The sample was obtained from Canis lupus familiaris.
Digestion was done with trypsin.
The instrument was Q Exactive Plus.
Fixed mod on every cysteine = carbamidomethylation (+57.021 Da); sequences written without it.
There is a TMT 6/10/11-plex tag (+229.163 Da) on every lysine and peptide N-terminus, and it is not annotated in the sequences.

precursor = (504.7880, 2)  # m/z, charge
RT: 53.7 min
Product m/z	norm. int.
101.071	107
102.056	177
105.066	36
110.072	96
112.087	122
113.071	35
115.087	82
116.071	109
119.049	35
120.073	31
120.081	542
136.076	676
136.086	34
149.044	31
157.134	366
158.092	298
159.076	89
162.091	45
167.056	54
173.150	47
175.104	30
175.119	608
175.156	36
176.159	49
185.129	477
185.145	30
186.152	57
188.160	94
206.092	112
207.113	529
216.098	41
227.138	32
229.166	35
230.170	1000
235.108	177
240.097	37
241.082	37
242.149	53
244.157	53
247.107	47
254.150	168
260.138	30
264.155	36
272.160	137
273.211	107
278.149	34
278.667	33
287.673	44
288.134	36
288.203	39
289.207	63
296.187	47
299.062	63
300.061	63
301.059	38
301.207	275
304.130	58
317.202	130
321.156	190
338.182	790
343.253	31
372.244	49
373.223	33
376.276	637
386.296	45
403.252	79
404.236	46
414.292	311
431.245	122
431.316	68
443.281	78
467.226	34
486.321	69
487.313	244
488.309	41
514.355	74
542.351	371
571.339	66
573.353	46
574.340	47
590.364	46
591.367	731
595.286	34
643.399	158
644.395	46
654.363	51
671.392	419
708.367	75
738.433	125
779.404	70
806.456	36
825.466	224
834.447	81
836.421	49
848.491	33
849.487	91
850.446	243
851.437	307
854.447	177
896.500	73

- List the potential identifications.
  AAAIDYR, 90%

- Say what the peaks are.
  112.087	imm R-NH3
136.076	imm Y
158.092	y1-NH3
175.119	y1
230.170	tag ion
273.211	a1
301.207	b1
321.156	y2-NH3
338.182	y2
372.244	b2
443.281	b3
643.399	a5
671.392	b5
708.367	y6

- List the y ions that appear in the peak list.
  y1, y2 and y6.

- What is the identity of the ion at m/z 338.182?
  The ion observed at m/z 338.182 is y2. It represents the last 2 residues (YR), charge 1+.